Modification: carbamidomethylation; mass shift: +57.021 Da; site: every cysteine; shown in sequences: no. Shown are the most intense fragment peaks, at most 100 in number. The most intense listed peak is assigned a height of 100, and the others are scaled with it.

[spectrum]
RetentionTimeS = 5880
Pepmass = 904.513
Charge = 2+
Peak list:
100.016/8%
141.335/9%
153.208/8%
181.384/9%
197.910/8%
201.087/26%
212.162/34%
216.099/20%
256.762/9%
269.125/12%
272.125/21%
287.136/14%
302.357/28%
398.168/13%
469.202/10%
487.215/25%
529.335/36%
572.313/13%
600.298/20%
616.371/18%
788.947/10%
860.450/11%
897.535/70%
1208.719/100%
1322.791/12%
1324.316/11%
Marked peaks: 529.335: y5 | 616.371: y6 | 897.535: y9 | 1208.719: y12 | 201.087: b2 | 272.125: b3 | 487.215: b5 | 600.298: b6 | 469.202: b5-H2O | 216.099: int. SQ | 269.125: int. ASQ-H2O | 287.136: int. ASQ
Possible identities:
- AEASQIPTIPALSPLTAK (prob. 0.90)
Mods: none
Share of listed intensity explained: 67%
Backbone bonds with an ion: 7 of 17
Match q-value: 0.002
Protein's organism: Saccharomyces cerevisiae
Measured neutral mass: 1807.011 Da
Order not shown by the fragments: A1-E2, S4-Q5, P7-I9, P10-L12, P14-K18

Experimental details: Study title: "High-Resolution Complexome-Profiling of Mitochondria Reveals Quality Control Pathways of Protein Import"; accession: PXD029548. Material from Saccharomyces cerevisiae was analysed. Conditions of this sample: material: isolated mitochondria; extract: digitonin-solubilised protein complexes, blue native gel slice; fraction: gel slice 113. enzyme=trypsin. Instrument for these spectra: Orbitrap Exploris 480.